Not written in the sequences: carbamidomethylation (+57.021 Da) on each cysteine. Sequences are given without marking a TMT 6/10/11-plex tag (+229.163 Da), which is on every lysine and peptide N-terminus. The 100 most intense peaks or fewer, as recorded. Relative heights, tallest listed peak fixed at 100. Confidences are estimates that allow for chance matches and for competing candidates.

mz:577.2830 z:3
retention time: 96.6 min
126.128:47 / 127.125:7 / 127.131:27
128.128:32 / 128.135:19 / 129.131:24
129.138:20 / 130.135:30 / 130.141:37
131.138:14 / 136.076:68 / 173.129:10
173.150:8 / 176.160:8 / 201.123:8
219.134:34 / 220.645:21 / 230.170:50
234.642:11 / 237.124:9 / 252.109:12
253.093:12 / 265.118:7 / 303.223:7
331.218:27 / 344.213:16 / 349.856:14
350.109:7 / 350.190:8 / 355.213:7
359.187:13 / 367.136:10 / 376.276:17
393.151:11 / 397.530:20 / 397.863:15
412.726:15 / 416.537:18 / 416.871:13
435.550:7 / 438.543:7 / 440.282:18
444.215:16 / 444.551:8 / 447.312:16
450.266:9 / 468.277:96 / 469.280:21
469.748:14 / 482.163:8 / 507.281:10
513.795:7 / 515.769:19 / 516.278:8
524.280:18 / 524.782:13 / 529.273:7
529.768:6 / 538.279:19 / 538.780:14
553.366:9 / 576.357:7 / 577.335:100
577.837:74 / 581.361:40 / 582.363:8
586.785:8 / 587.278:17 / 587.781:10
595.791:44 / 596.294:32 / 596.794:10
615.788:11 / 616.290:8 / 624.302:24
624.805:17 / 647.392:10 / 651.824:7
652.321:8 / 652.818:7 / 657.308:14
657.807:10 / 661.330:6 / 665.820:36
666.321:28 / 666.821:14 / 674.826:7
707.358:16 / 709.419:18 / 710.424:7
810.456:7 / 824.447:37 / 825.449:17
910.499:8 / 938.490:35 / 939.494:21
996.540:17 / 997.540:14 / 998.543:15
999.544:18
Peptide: THIQDNHDGTYTV, probability 99%
Mods: only the fixed ones
Intensity explained: 64%
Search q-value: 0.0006
Source protein: Filamin-A (FLNA, P21333)
Residues: 1594-1606
Taxon: Homo sapiens
Measured neutral mass: 1728.827 Da
Stretches of unproven order: T12-V13
Fragment ions:
468.277 b2
136.076 immonium Y
230.170 intact tag
126.128 reporter ion
595.791 b8++
581.361 b3
130.141 reporter ion
824.447 b5
665.820 b10-H2O++
938.490 b6
219.134 y2
596.294 b8++ isotope
128.128 reporter ion
130.135 reporter ion
666.321 b10-H2O++ isotope
331.218 b1
127.131 reporter ion
129.131 reporter ion
624.302 b9++
469.280 b2 isotope
939.494 b6 isotope
129.138 reporter ion
128.135 reporter ion
538.279 b7++
709.419 b4
440.282 a2
624.805 b9++ isotope
587.278 b8-NH3++
825.449 b5 isotope
412.726 b5++
538.780 b7++ isotope
666.821 b10-H2O++ 2nd isotope
469.748 b6++
131.138 reporter ion
253.093 int HD
252.109 int NH
234.642 b2++
615.788 b9-NH3++
367.136 int DNH
596.794 b8++ 2nd isotope
587.781 b8-NH3++ isotope
450.266 b2-H2O
237.124 int TY-CO
553.366 a3
482.163 int DNHD
616.290 b9-NH3++ isotope
586.785 b8-H2O++
201.123 y2-H2O
910.499 a6
582.363 b3 isotope
355.213 b4++
710.424 b4 isotope
127.125 reporter ion
529.273 b7-H2O++
674.826 b10++
265.118 int TY
303.223 a1

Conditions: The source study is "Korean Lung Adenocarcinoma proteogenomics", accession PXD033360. Sample organism: Homo sapiens. Sample details: material: lung tissue; clinical group: never-smoker lung adenocarcinoma without EGFR or ALK alteration; extract: tryptic peptides, high-pH reversed-phase fraction, global proteome; fraction: 14. Digestion protease: trypsin. Fragmentation: HCD; instrument: Q Exactive.